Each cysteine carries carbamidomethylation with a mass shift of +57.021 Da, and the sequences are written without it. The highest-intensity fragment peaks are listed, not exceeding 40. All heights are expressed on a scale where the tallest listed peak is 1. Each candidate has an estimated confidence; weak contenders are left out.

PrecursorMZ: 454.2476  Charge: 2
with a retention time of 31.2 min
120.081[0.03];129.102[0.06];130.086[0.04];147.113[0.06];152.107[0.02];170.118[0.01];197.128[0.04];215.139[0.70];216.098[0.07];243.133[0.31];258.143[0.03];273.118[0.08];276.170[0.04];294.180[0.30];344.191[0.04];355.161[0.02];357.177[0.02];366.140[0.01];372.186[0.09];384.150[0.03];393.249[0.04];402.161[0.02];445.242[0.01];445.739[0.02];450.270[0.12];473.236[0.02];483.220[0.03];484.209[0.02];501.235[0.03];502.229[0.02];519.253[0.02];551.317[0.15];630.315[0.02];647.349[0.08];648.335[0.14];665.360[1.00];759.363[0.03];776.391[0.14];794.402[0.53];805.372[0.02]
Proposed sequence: LENTGVFK
Probability correct: 0.99
Chemical formula: C41H66N10O13
Mass error: -0.5 ppm
Matched intensity: 91%
Bonds covered: 7 of 7
Protein: Alpha-protein kinase 1 (ALPK1, Q96QP1)
Protein's organism: Homo sapiens
Observed mass: 906.481 Da
Assignments: y6+ 665.360 | a2+ 215.139 | y7+ 794.402 | b2+ 243.133 | y2+ 294.180 | y5+ 551.317 | y6-NH3+ 648.335 | y7-H2O+ 776.391 | y4+ 450.270 | NTGV internal 372.186 | NTG internal 273.118 | y6-H2O+ 647.349 | NT internal 216.098 | y1-H2O+ 129.102 | y1+ 147.113 | y2-H2O+ 276.170 | y3+ 393.249 | y1-NH3+ 130.086 | Imm-F 120.081 | TGV internal 258.143 | b3+ 357.177 | ENTG internal 402.161 | parent-H2O++ 445.242

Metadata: Sample source (organism): Homo sapiens. The proteins underwent trypsin digestion. The data were collected using HCD fragmentation.